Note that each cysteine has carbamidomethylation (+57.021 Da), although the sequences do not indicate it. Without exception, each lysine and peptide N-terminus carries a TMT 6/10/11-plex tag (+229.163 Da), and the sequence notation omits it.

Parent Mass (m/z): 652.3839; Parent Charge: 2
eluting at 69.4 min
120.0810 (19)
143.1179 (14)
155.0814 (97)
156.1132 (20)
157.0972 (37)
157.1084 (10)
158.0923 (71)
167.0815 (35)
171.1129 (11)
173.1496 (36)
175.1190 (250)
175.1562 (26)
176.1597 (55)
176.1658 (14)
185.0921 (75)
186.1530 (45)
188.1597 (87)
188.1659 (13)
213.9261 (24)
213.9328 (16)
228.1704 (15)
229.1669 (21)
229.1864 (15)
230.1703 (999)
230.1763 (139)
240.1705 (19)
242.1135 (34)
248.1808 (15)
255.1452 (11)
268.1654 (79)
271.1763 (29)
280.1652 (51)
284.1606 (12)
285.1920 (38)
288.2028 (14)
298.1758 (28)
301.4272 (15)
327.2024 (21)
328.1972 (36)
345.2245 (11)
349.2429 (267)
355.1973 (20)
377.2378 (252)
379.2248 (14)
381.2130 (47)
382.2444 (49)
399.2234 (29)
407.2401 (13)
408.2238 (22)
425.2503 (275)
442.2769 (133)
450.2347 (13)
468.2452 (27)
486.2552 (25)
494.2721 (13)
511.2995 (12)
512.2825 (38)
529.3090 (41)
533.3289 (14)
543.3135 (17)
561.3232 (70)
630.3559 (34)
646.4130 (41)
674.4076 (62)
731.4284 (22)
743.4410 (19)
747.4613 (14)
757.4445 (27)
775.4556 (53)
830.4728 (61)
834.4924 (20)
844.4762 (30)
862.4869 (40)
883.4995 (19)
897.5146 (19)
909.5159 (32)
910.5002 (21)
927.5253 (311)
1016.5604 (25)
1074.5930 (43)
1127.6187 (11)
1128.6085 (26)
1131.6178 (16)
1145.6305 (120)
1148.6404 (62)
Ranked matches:
1. FPSLTSPGLR (almost certain)
Modifications: only the fixed ones; Intensity explained: 76%; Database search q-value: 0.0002; Protein: NHS-like protein 2 (Nhsl2, B1AXH1); Position in protein: 336-345; Organism: Mus musculus; Precursor neutral mass: 1302.753 Da
Fragment assignments: immonium F (120.08), int(GL-CO) (143.12), int(PG) (155.08), int(PS-CO) (157.10), y1-H2O (157.11), y1-NH3 (158.09), int(PS-H2O) (167.08), int(GL) (171.11), y1 (175.12), int(PS) (185.09), whole tag (230.17), int(SPG) (242.11), int(PGL) (268.17), y2-NH3 (271.18), int(PSL-H2O) (280.17), y2 (288.20), int(PSL) (298.18), y3-NH3 (328.20), y3 (345.22), a1 (349.24), int(SPGL) (355.20), b1 (377.24), int(PSLT) (399.22), y4-NH3 (425.25), y4 (442.28), int(PSLTS) (486.26), y5-H2O (511.30), y5-NH3 (512.28), y5 (529.31), a3 (533.33), b3-H2O (543.31), b3 (561.32), y6 (630.36), a4 (646.41), b4 (674.41), y7 (743.44), a5 (747.46), b5-H2O (757.44), b5 (775.46), y8 (830.47), a6 (834.49), b6-H2O (844.48), b6 (862.49), y9-H2O (909.52), y9-NH3 (910.50), y9 (927.53), b8 (1016.56)

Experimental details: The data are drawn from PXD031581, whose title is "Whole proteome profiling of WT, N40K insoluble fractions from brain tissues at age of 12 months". Sample from Mus musculus. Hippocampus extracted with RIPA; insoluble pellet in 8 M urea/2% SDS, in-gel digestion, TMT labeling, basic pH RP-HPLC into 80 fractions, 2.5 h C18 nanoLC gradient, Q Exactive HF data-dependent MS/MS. The sample: run type: fraction series; material: hippocampus; time: 12 months of age; extract: RIPA-insoluble fraction (8 M urea, 2% SDS); tmt mix: wild type and N40K transgenic; fraction: 30. The sample was digested using trypsin. Fragmentation by HCD; spectra measured on Q Exactive HF.